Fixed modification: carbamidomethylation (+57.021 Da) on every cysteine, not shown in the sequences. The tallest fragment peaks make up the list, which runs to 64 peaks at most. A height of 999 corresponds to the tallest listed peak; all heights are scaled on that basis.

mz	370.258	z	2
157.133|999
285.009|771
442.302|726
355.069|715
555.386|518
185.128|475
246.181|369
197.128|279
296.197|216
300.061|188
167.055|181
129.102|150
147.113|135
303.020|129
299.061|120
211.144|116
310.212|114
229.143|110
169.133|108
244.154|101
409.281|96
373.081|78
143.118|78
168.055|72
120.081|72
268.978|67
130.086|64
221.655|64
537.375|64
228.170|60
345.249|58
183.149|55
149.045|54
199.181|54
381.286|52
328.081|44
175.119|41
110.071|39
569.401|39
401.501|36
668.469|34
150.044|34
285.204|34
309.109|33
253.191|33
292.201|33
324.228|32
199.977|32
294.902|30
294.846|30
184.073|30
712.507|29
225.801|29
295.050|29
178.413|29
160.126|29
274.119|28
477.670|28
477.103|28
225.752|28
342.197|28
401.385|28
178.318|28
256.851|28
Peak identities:
147.113,y1 +K
246.181,y2 +V
345.249,y3 +V
442.302,y4 +P
221.655,y4++
555.386,y5 +I
668.469,y6 +I
185.128,b2 +AI
129.102,y1-H2O
130.086,y1-NH3
228.170,y2-H2O
157.133,a2
169.133,int PV-CO
183.149,int IP-CO
197.128,int PV
211.144,int IP
296.197,int PVV
310.212,int IPV
324.228,int IIP
409.281,int IPVV
Sequences that fit:
#1 AIIPVVK: 0.99
Elemental formula: C36H66N8O8 | Calculated monoisotopic mass: 738.5004 Da | Share of listed intensity explained: 55% | Backbone bonds with an ion: 6 of 6 | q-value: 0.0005 | From protein: ATP-dependent RNA helicase eIF4A (A0A0F7SUW9) | Residues: 52-58 | Taxon: Phaffia rhodozyma | Neutral mass: 738.501 Da | Residues the ladder does not order: none

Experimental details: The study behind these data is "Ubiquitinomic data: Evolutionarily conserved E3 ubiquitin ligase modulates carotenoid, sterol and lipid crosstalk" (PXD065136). The analysed material came from Phaffia rhodozyma. The sample: strain: CBS 6938; material: cells; time: 12 h culture; extract: K-ε-GG ubiquitin remnant peptide enrichment. Proteolytic enzyme: trypsin. MS2 spectra: HCD, acquired on Q Exactive HF-X.